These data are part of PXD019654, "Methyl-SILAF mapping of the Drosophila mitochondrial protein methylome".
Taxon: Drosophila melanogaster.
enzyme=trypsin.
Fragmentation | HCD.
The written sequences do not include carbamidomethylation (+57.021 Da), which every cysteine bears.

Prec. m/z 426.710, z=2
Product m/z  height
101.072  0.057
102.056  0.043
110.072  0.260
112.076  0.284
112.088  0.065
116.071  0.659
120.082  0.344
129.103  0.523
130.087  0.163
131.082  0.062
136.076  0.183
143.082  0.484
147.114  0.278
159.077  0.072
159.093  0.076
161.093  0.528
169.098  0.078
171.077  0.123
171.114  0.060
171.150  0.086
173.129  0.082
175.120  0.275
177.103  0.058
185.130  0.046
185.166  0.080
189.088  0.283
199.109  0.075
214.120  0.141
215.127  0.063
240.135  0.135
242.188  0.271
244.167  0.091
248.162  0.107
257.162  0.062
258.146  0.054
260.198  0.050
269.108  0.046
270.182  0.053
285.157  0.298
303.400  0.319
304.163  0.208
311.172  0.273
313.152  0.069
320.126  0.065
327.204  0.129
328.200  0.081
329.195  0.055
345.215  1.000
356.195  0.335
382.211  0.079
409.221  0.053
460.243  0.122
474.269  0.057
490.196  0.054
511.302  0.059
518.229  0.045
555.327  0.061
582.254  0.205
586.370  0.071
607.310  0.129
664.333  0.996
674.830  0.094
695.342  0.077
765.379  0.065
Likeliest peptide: STGFDPTK
Estimated confidence: firm
Formula: C37H57N9O14
Calculated mass: 851.4025 Da
Intensity explained: 45%
Backbone bonds with an ion: 7 of 7
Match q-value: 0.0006
Stretches of unproven order: none
Labelled peaks: y1 (147.114), y2 (248.162), y3 (345.215), y4 (460.243), y5 (607.310), y5^2+ (304.163), y6 (664.333), y7 (765.379), b2 (189.088), y1-H2O (129.103), y1-NH3 (130.087), y3-H2O (327.204), b2-H2O (171.077), b5-H2O (490.196), a2 (161.093), int(GFD) (320.126), imm(F) (120.082)